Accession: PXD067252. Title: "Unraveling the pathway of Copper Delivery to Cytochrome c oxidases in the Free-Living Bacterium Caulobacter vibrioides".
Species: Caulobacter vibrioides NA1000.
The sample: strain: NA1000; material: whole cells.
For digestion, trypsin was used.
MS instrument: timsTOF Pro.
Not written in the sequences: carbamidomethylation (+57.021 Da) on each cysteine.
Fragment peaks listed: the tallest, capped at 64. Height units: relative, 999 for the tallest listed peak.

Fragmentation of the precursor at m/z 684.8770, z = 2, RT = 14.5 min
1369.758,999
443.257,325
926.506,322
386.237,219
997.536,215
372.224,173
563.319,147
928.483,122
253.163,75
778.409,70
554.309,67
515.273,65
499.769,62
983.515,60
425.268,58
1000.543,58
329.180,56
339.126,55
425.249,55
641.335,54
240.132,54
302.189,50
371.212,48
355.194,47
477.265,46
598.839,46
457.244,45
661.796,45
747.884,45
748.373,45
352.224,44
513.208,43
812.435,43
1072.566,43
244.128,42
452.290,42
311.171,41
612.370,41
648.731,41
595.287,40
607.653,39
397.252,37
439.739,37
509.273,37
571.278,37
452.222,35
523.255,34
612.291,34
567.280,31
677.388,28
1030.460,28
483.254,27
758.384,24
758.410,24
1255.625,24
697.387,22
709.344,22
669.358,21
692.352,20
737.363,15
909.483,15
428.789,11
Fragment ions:
- b3, 244.128
- internal-APAA, 311.171
- b4-NH3, 355.194
- b4, 372.224
- y4, 386.237
- b5-H2O, 425.249
- b5, 443.257
- b11-H2O++, 483.254
- y12-H2O++, 554.309
- y12++, 563.319
- y13++, 598.839
- y7-H2O, 669.358
- y8, 758.410
- y10-NH3, 909.483
- y10, 926.506
- b11, 983.515
- y11, 997.536
Rank 1: TAAKAPAAETAPAAK, 0.90
Mods: none; Elemental formula: C59H101N17O20; Theoretical neutral mass: 1367.7409 Da; Share of listed intensity explained: 39%; Cleavages seen: 6 of 14; Source protein: Esterase lipase family protein FzeB (fzeB, A0A0H3CDE1); Protein's organism: Caulobacter vibrioides; Observed mass: 1367.739 Da; Stretches of unproven order: T1-A2, P6-A7, A8-A11, P12-K15